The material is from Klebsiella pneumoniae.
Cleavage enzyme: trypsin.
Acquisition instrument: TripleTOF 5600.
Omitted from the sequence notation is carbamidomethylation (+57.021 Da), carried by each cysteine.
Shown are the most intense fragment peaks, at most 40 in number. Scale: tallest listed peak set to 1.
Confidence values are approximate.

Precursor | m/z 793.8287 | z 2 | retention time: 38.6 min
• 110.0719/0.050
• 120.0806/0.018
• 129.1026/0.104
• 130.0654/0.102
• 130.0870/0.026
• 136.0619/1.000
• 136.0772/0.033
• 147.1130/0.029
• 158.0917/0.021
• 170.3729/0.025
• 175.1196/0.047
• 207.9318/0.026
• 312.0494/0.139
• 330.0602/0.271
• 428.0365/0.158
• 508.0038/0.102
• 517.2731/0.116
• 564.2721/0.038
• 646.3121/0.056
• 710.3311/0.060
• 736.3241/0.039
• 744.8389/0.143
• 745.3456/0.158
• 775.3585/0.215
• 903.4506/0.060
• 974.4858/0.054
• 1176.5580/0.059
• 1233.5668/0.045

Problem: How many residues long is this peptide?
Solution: Length: 14 residues.

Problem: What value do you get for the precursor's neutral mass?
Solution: 1585.643 Da, found by subtracting 1.00728 from the m/z and multiplying the difference by 2.

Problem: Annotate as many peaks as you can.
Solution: 175.1196 y1 +R | 517.2731 y5 | 646.3121 y6 +E | 775.3585 y7 +E | 903.4506 y8 +K | 974.4858 y9 +A | 1176.5580 y11 +SD | 1233.5668 y12 +G | 710.3311 y13++ +W | 158.0917 y1-NH3 | 744.8389 parent-H3PO4++ | 745.3456 parent-H3PO4++ isotope

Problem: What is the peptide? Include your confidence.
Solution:
  S(+79.97)WGSDAKEEAEAAR (prob. 99%)

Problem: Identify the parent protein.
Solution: Membrane protein (elaB_2, A0A2X3CV86), residues 48 to 61; the same sequence is also encoded elsewhere (other genes: 7).

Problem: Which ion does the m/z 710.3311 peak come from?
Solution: Ion y13++ is the peak at m/z 710.3311: the last 13 residues (WGSDAKEEAEAAR), charge 2+.

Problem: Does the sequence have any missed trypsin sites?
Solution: Missed cleavage count: 1; located after K7.

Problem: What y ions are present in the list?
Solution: y1, y5, y6, y7, y8, y9, y11, y12 and y13.